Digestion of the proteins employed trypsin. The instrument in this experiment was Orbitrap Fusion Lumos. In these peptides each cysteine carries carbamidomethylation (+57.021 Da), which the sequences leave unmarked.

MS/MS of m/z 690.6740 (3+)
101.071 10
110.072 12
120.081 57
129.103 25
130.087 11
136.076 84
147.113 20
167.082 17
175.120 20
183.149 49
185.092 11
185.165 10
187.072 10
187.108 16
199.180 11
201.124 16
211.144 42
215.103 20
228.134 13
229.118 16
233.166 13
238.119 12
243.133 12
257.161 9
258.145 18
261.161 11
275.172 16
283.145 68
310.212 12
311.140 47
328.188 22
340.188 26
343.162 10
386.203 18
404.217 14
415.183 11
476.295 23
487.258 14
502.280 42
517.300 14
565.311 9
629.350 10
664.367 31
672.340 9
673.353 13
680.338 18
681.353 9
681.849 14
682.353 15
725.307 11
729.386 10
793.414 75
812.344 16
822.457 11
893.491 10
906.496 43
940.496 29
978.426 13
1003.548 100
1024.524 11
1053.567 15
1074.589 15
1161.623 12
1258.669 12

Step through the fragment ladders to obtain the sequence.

Precursor record: m/z 690.6740 | charge 3+ | neutral mass 2069.000 Da.

y series, C-terminal end first, starting from the mass of water plus a proton (19.018):
y1 147.113: +128.095 = K
y2 275.172: +128.059 = Q
y3 404.217: +129.045 = E
y4 517.300: +113.083 = L/I
y5 664.367: +147.067 = F
y6 793.414: +129.047 = E
y7 906.496: +113.082 = L/I
y8 1003.548: +97.052 = P
y9 1074.589: +71.041 = A
y10 1161.623: +87.034 = S
y11 1258.669: +97.046 = P
What is left from the last y ion to MH+: 811.34 = a gap, not read here

b fragments, read from the N-terminus, starting with one proton (1.007):
b2 311.140: +310.133 = a gap (could be F + Y, in either order)
b? 725.307: +414.167 = a gap, not read here
b? 812.344: +87.037 = S

Combined: [310.133][414.167]SPSAPLEFLEQK. These steps give only the mass of each gap. Mass does not tell L from I, so L stands for either.

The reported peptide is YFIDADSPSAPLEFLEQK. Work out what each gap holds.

310.133 Da is YF, whose residues add up to 310.132.
414.167 Da is IDAD, whose residues add up to 414.175.
Its calculated mass is 2068.999 Da, and the precursor gives 2069.000.

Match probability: 99%
Annotation:
- immonium Q, 101.071
- immonium F, 120.081
- y1-18, 129.103
- y1-17, 130.087
- immonium Y, 136.076
- y1, 147.113
- internal SP-18, 167.082
- internal PL-28, 183.149
- internal SP, 185.092
- internal DA, 187.072
- internal ID-28, 201.124
- internal PL, 211.144
- internal ID, 229.118
- internal FI-28, 233.166
- internal LE, 243.133
- y2-18, 257.161
- y2-17, 258.145
- internal FI, 261.161
- y2, 275.172
- a2, 283.145
- b2, 311.140
- internal PLE, 340.188
- internal SPSA, 343.162
- y3-18, 386.203
- y3, 404.217
- internal IDAD, 415.183
- internal PLEF, 487.258
- y8^2, 502.280
- y4, 517.300
- y5, 664.367
- y12^2, 673.353
- b6, 725.307
- internal PLEFLE, 729.386
- y6, 793.414
- b7, 812.344
- y7, 906.496
- b9-18, 978.426
- y8, 1003.548
- y9, 1074.589
- y10, 1161.623
- y11, 1258.669